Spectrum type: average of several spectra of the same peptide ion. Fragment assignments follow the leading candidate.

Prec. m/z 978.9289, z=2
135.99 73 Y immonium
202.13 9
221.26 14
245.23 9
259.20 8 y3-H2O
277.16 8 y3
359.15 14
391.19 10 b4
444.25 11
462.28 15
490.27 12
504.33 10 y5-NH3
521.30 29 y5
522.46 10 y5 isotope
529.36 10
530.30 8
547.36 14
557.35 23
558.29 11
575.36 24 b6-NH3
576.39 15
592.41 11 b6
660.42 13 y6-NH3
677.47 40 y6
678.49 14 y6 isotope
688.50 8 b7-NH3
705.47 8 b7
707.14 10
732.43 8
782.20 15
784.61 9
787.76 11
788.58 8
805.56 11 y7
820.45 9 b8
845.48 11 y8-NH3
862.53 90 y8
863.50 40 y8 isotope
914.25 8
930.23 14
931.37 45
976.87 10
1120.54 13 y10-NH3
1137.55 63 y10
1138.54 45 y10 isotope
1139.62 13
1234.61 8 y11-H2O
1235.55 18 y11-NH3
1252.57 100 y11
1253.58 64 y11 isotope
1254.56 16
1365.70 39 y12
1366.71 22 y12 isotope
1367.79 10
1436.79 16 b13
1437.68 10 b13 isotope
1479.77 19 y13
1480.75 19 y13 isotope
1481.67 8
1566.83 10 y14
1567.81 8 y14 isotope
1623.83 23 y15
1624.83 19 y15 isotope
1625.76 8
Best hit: IGYGSNLDC(cam)DGQRPFNSG, 0.99
Mods: carbamidomethylation on C9 | Molecular formula: C81H121N25O30S | Share of listed intensity explained: 72% | Backbone bonds with an ion: 11 of 17

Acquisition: The biological source of the sample is Zea mays. The peptide ions were fragmented by HCD. The fragment scans are low resolution (about ±0.5 m/z).